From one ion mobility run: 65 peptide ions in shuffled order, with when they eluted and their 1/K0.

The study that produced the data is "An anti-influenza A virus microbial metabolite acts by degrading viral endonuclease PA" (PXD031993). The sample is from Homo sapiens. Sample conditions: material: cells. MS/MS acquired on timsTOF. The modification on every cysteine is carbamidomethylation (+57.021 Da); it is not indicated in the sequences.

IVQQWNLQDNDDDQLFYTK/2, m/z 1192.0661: 61.5 min, 1/K0 1.283
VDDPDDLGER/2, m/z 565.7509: 15.8 min, 1/K0 0.886
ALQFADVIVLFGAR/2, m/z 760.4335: 88.5 min, 1/K0 1.028
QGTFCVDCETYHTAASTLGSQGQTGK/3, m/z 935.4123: 38.6 min, 1/K0 1.019
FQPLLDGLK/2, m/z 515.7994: 54.6 min, 1/K0 0.855
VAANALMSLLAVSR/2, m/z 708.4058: 80.2 min, 1/K0 1.014
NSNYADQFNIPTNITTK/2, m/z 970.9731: 52.8 min, 1/K0 1.149
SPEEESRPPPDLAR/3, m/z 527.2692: 23.3 min, 1/K0 0.831
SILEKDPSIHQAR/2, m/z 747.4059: 14.0 min, 1/K0 1.039
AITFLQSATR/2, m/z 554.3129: 42.5 min, 1/K0 0.872
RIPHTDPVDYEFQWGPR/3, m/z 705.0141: 48.1 min, 1/K0 0.925
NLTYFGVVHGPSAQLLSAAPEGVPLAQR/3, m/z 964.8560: 73.2 min, 1/K0 1.050
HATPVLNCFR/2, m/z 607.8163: 25.8 min, 1/K0 0.915
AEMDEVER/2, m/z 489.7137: 11.0 min, 1/K0 0.835
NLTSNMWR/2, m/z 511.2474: 33.3 min, 1/K0 0.848
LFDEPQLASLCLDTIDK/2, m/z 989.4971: 76.2 min, 1/K0 1.195
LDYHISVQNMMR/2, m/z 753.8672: 48.0 min, 1/K0 1.037
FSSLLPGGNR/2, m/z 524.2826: 37.3 min, 1/K0 0.848
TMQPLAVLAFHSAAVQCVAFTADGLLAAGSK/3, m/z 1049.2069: 88.1 min, 1/K0 1.127
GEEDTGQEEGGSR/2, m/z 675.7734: 6.7 min, 1/K0 0.897
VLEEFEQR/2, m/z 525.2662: 26.5 min, 1/K0 0.871
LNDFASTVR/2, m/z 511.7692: 25.1 min, 1/K0 0.861
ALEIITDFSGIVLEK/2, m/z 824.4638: 84.0 min, 1/K0 1.081
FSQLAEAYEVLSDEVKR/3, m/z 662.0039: 71.3 min, 1/K0 0.951
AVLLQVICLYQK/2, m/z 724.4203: 74.5 min, 1/K0 1.048
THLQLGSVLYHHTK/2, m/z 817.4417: 24.5 min, 1/K0 1.147
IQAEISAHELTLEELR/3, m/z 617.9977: 52.0 min, 1/K0 0.836
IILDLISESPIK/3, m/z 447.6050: 58.1 min, 1/K0 0.797
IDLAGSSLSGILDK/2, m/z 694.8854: 65.3 min, 1/K0 1.001
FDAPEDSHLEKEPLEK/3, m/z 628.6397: 25.2 min, 1/K0 0.913
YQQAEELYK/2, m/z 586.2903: 19.0 min, 1/K0 0.926
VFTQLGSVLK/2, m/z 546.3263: 50.9 min, 1/K0 0.892
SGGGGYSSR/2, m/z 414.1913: 4.0 min, 1/K0 0.772
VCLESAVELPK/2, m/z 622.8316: 47.1 min, 1/K0 0.938
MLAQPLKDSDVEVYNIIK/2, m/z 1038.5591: 61.0 min, 1/K0 1.234
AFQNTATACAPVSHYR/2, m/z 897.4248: 21.1 min, 1/K0 1.164
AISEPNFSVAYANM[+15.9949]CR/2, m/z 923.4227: 45.1 min, 1/K0 1.149
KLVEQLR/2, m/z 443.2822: 11.8 min, 1/K0 0.828
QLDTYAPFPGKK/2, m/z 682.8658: 30.3 min, 1/K0 1.002
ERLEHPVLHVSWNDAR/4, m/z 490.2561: 31.6 min, 1/K0 0.851
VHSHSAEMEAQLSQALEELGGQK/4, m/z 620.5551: 61.5 min, 1/K0 0.897
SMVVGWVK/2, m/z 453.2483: 42.6 min, 1/K0 0.800
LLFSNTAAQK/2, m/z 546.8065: 30.2 min, 1/K0 0.888
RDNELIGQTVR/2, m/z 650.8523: 17.6 min, 1/K0 0.960
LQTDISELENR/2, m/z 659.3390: 35.1 min, 1/K0 0.973
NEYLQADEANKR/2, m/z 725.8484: 10.8 min, 1/K0 1.017
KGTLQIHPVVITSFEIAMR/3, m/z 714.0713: 65.0 min, 1/K0 0.925
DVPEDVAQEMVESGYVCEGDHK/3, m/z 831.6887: 58.0 min, 1/K0 1.017
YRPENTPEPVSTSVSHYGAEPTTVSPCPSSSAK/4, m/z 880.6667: 31.4 min, 1/K0 1.106
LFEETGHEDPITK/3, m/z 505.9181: 26.0 min, 1/K0 0.793
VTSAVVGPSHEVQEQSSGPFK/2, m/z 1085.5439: 28.9 min, 1/K0 1.261
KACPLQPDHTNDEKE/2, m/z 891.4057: 7.3 min, 1/K0 1.067
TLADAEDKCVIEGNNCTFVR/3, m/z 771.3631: 37.7 min, 1/K0 0.920
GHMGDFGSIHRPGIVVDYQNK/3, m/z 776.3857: 34.9 min, 1/K0 0.988
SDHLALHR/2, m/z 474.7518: 7.7 min, 1/K0 0.820
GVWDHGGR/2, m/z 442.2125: 10.0 min, 1/K0 0.797
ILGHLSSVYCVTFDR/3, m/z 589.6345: 53.0 min, 1/K0 0.843
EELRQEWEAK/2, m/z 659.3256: 17.4 min, 1/K0 0.962
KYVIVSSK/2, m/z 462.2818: 10.5 min, 1/K0 0.824
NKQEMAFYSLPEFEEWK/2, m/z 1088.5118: 70.1 min, 1/K0 1.214
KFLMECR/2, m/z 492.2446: 17.4 min, 1/K0 0.850
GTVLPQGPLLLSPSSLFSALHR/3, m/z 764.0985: 85.8 min, 1/K0 0.973
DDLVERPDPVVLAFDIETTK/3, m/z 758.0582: 77.4 min, 1/K0 0.935
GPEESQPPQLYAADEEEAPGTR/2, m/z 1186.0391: 35.4 min, 1/K0 1.244
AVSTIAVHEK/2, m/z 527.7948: 10.2 min, 1/K0 0.902